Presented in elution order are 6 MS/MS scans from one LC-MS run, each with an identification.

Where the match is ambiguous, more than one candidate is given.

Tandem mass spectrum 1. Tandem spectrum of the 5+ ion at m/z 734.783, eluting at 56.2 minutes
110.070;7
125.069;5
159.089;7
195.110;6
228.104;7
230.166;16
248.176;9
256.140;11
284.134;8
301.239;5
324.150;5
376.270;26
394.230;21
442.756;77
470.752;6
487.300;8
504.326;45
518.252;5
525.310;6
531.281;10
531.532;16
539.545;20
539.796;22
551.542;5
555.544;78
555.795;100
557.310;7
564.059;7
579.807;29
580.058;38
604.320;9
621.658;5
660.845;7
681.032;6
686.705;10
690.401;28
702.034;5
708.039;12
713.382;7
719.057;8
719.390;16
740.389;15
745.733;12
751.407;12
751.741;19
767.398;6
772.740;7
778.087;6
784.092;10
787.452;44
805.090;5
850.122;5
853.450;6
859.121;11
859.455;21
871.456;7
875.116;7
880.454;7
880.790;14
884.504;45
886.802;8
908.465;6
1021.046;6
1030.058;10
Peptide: [TMT6plex]-VLM[Oxidation]GRVPDRGGRPNEIEPPPPEM[Oxidation]PPWQK[TMT6plex]
Estimated confidence: 0.90
Could also be: none
Precursor neutral mass: 3668.879 Da | Order taken from the database: V1-D8, R9-E17, P21-E22
Marked peaks: 442.756 y5²⁺; 504.326 y2; 884.504 y5; 787.452 y4; 690.401 y3; 376.270 y1; 394.230 y4²⁺; 230.166 tag ion; 740.389 b18³⁺; 880.790 b22³⁺ iso1; 708.039 b17³⁺; 487.300 y2-NH3; 772.740 b19³⁺; 159.089 immonium W; 557.310 b8²⁺; 880.454 b22³⁺; 301.239 a1; 805.090 b20³⁺; 324.150 int. EPP; 518.252 int. PPPPE

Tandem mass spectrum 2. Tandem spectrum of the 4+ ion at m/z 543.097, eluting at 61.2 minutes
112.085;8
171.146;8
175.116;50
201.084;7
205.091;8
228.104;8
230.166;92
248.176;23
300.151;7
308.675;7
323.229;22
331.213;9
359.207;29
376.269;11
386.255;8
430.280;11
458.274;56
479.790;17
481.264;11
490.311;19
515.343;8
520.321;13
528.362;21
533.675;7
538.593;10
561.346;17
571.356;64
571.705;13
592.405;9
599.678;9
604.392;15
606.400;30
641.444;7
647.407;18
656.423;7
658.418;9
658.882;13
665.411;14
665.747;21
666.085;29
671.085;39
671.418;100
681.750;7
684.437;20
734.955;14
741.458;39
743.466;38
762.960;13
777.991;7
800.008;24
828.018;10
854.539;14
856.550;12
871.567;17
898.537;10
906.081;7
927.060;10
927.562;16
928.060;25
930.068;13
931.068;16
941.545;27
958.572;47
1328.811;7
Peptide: [TMT6plex]-EVLLGLK[TMT6plex]PSEIK[TMT6plex]R
Estimated confidence: 0.99
Could also be: none
Protein's organism: Mus musculus | Precursor neutral mass: 2168.359 Da | Order taken from the database: P8-E10, I11-K12
Marked peaks: 230.166 tag ion; 571.356 b3; 458.274 b2; 175.116 y1; 958.572 y6; 741.458 b5; 743.466 y9²⁺; 606.400 b7²⁺; 359.207 b1; 941.545 y6-NH3; 800.008 y10²⁺; 323.229 y3²⁺; 528.362 int. GLK[TMT6plex]; 684.437 b4; 479.790 y6²⁺; 604.392 y12³⁺; 854.539 b6; 734.955 y9-NH3²⁺; 762.960 b10²⁺; 856.550 y11²⁺; 430.280 a2; 538.593 precursor-H2O⁴⁺; 331.213 a1; 658.418 y7²⁺; 515.343 y2-NH3; 112.085 immonium R-NH3; 533.675 y10³⁺; 641.444 int. LGLK[TMT6plex]; 906.081 y12²⁺

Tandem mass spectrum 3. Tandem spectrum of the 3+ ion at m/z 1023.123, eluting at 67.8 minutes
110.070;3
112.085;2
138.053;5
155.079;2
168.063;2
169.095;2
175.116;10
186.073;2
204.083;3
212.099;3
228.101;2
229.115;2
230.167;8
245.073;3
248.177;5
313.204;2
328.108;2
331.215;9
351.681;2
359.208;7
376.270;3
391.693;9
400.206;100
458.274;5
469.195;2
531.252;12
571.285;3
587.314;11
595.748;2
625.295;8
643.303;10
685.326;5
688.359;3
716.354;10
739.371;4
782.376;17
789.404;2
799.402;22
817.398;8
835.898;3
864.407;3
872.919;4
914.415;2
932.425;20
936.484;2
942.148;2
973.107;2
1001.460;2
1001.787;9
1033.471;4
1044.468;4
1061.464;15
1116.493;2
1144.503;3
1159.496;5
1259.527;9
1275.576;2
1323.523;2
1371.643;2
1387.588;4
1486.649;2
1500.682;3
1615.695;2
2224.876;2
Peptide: [TMT6plex]-EVEETDEM[Oxidation]DQVELVDFDPNQERR
Estimated confidence: 0.99
Could also be: none
Protein's organism: Mus musculus | Precursor neutral mass: 3066.347 Da | Order taken from the database: M8-D9, Q10-L13, V14-D15, F16-D17, N19-E21
Marked peaks: 400.206 y6²⁺; 799.402 y6; 932.425 b6; 782.376 y6-NH3; 1061.464 b7; 531.252 y8²⁺; 587.314 b3; 716.354 b4; 175.116 y1; 1001.787 precursor-CH4SO³⁺; 1259.527 b9-CH4SO; 391.693 y6-NH3²⁺; 331.215 y2; 230.167 tag ion; 817.398 b5; 625.295 int. PNQER; 359.208 b1; 685.326 y5-NH3; 1159.496 y9-NH3; 458.274 b2; 1387.588 b10-CH4SO; 872.919 y14²⁺; 1044.468 y8-NH3; 1033.471 a7; 212.099 int. PN; 571.285 y4-NH3; 864.407 y14-NH3²⁺; 245.073 int. DE; 1144.503 b8-CH4SO; 1500.682 y12-NH3; 688.359 a4; 1323.523 b9; 1486.649 b11-CH4SO; 914.415 b6-H2O; 351.681 y5²⁺; 469.195 int. PNQE; 313.204 y2-H2O; 229.115 int. VE; 1371.643 y11-NH3; 112.085 immonium R-NH3; 1275.576 y10; 1615.695 b12-CH4SO; 789.404 a5

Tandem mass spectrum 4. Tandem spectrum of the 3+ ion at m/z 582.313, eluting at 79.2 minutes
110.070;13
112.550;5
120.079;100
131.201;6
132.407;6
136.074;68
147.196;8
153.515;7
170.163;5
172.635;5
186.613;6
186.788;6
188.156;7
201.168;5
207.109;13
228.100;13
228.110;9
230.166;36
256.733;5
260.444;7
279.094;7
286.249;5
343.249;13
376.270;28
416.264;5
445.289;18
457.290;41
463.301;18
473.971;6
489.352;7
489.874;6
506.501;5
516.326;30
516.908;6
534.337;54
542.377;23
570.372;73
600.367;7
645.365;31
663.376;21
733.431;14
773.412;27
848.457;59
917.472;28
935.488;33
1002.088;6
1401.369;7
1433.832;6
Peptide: [TMT6plex]-INLYDSFEASK[TMT6plex]
Estimated confidence: 0.99
Could also be: none
Protein's organism: Mus musculus | Precursor neutral mass: 1743.917 Da | Order taken from the database: none
Marked peaks: 120.079 immonium F; 570.372 b3; 136.074 immonium Y; 848.457 b5; 534.337 y3; 457.290 b2; 230.166 tag ion; 935.488 b6; 645.365 y4-H2O; 516.326 y3-H2O; 376.270 y1; 917.472 b6-H2O; 542.377 a3; 663.376 y4; 445.289 y2-H2O; 463.301 y2; 733.431 b4; 343.249 b1; 279.094 int. YD

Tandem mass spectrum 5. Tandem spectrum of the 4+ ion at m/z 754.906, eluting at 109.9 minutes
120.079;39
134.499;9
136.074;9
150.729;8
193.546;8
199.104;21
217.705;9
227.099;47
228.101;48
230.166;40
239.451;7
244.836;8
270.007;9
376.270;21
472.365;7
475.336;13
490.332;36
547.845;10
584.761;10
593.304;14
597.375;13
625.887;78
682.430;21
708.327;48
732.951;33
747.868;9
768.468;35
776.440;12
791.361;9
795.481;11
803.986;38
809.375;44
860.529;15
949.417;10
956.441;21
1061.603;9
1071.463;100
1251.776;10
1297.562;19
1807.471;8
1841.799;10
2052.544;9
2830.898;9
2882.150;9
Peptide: [TMT6plex]-FTDDTFDPELAATIGVDFK[TMT6plex]VK[TMT6plex]
Estimated confidence: 0.99
Could also be: none
Protein's organism: Mus musculus | Precursor neutral mass: 3015.595 Da | Order taken from the database: F1-D3, P8-E9, F18-K19
Marked peaks: 1071.463 b7; 625.887 y7²⁺; 708.327 b4; 227.099 int. PE; 809.375 b5; 230.166 tag ion; 120.079 immonium F; 803.986 y11²⁺; 490.332 y4²⁺; 768.468 y10²⁺; 732.951 y9²⁺; 376.270 y1; 956.441 b6; 199.104 int. PE-CO; 682.430 y8²⁺; 1297.562 b9; 860.529 y12²⁺; 593.304 b3; 597.375 y6²⁺; 475.336 y2; 795.481 y11-NH3²⁺; 547.845 y5²⁺; 791.361 b5-H2O

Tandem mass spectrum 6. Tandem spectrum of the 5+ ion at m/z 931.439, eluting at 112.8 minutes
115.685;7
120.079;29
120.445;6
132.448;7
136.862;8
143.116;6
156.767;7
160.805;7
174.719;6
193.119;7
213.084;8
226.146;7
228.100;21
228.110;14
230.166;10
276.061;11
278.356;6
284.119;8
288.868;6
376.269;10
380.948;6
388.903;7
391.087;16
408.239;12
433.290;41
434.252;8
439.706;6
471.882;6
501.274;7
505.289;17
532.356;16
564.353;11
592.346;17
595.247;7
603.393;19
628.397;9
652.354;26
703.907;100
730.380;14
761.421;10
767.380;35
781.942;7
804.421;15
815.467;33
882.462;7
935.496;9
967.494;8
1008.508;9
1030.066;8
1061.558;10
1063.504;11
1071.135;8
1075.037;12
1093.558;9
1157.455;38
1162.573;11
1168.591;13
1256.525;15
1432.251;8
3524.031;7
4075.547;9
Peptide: [TMT6plex]-GFAFDC[Carbamidomethyl]DDVNFTTDNLC[Carbamidomethyl]FVGLM[Oxidation]SM[Oxidation]IDPPRAAVPDAVGK[TMT6plex]
Estimated confidence: 0.90
Could also be: none
Protein's organism: Mus musculus | Precursor neutral mass: 4652.159 Da | Order taken from the database: G1-F2, C6-D8, N10-V19, G20-L21, M22-I25, P27-V32, P33-D34
Marked peaks: 703.907 y12²⁺; 433.290 y2; 1157.455 b8; 767.380 b5; 815.467 y6; 120.079 immonium F; 652.354 b4; 603.393 y4; 505.289 b3; 592.346 int. PPRAAV; 532.356 y3; 391.087 int. DC[Carbamidomethyl]D; 1256.525 b9; 408.239 y6²⁺; 276.061 int. DC[Carbamidomethyl]; 230.166 tag ion; 1061.558 y19-CH4SO²⁺; 376.269 y1; 761.421 y13²⁺; 1093.558 y19²⁺; 1008.508 y17²⁺; 434.252 b2; 284.119 int. PDA; 213.084 int. DP

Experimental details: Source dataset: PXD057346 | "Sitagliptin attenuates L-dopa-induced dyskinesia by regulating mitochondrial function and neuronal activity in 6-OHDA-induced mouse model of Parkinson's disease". The sample under study is from Mus musculus. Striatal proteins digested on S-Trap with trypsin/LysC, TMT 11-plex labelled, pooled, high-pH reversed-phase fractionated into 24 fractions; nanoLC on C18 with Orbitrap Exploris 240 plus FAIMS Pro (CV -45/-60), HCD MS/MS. The protease used was trypsin. Run on Orbitrap Exploris 240, fragmented with HCD.